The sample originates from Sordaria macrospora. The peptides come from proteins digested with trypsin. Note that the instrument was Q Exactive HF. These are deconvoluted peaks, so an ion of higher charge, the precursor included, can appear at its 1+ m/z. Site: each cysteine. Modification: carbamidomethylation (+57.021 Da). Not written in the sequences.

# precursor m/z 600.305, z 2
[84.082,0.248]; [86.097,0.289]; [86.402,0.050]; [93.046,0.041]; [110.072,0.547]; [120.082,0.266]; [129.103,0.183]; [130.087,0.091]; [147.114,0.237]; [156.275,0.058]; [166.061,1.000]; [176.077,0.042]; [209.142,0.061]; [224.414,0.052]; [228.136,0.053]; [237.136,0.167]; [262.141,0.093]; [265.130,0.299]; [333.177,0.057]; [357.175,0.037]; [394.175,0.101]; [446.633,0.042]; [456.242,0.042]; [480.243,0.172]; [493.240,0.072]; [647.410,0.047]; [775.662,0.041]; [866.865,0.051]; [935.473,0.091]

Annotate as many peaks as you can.
imm. K-NH3 at 84.082, imm. H at 110.072, imm. F at 120.082, y(1)-H2O at 129.103, y(1)-NH3 at 130.087, y(1) at 147.114, b(1) at 166.061, int VQ at 228.136, a(2) at 237.136, y(2) at 262.141, b(2) at 265.130, y(3) at 333.177, int EVQ at 357.175, b(3) at 394.175, y(4) at 480.243, b(4) at 493.240, y(8) at 935.473

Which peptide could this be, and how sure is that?
(fo)-HVEVQVFADK
Confidence in the match: fairly high, 90%